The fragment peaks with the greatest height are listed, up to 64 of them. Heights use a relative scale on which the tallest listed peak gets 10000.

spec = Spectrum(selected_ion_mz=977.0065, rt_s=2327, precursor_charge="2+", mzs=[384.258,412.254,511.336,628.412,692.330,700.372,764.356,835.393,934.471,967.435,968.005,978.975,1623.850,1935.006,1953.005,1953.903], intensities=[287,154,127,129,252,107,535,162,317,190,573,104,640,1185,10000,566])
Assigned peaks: parent = 1953.005 | y14 = 1623.850 | parent-H2O^2+ = 968.005 | y6 = 764.356 | y8 = 934.471 | b6 = 692.330 | y7 = 835.393
Peptide matches:
- EVTPQHLTLVAPEAYER 0.90
Modifications: none
Formula: C87H137N23O28
Monoisotopic mass: 1952.0003 Da
Cleavages seen: 5 of 16
Source protein: Dihydroorotase (CCNA_00392, A0A0H3C5S1)
Peptide ends: one end was not made by the enzyme
Residues whose order the peaks leave open: E1-T3, P4-H6, L7-L9, P12-R17

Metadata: Derived from Caulobacter vibrioides NA1000. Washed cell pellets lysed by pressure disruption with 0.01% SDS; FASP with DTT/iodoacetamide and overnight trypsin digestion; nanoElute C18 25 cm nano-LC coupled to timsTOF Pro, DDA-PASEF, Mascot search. Sample conditions: strain: NA1000; material: whole cells. Enzyme: trypsin. The instrument was timsTOF Pro.